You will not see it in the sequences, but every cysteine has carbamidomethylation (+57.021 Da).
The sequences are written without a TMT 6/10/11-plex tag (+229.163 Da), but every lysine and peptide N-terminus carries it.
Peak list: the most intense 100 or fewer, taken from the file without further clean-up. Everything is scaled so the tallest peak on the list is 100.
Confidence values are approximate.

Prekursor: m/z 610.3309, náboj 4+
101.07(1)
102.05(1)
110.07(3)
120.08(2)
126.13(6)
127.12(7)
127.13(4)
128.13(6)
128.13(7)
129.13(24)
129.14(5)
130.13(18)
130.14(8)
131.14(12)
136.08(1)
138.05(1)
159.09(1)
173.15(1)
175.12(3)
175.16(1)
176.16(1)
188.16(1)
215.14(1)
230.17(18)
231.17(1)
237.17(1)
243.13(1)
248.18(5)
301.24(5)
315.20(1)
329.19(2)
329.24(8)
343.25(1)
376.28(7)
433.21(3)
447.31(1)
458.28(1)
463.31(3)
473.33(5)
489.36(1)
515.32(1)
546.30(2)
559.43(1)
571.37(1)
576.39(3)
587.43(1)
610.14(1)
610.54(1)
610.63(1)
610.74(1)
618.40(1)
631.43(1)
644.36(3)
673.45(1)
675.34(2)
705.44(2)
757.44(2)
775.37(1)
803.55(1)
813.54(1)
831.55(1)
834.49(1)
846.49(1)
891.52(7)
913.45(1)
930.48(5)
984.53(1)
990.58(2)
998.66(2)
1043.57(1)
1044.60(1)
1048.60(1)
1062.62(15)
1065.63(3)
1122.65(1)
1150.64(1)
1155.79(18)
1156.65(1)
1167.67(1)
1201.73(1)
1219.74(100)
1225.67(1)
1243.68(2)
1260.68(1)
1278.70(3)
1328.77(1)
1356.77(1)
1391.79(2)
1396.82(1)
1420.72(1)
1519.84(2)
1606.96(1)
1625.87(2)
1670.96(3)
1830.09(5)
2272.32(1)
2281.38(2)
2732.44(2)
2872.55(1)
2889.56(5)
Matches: {"IENLSNLHQLQMLELGSNR": 0.90}
Mods: only the fixed ones; Formula: C101[13C]4H177N30[15N]O33S; Calculated monoisotopic mass: 2437.2950 Da; Matched intensity: 35%; From protein: Protein phosphatase 1 regulatory subunit 7 (PPP1R7, Q15435); Neutral mass: 2437.294 Da
Assigned peaks:
mz,ion
175.12,y(1)+
433.21,y(4)+
546.30,y(5)+
675.34,y(6)+
343.25,b(1)+
1150.64,b(8)+
1278.70,b(9)+
1391.79,b(10)+
1519.84,b(11)+
1260.68,b(9)-H2O+
1122.65,a(8)+
101.07,Q immonium
102.05,E immonium
110.07,H immonium
230.17,intact tag
126.13,tag reporter
127.12,tag reporter
127.13,tag reporter
128.13,tag reporter
128.13,tag reporter
129.13,tag reporter
129.14,tag reporter
130.13,tag reporter
130.14,tag reporter
131.14,tag reporter
231.17,intact tag iso1

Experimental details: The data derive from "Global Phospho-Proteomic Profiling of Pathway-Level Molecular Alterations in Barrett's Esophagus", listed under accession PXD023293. The biological material was derived from Homo sapiens. Recorded for this sample: material: esophageal biopsy; multiplexed: Barrett's esophagus, paired adjacent normal and non-Barrett's control biopsies. Enzyme: trypsin. Measurements were performed with Q Exactive HF-X as the instrument. Processing: isotope clusters collapsed and converted to charge 1; other peaks left as measured.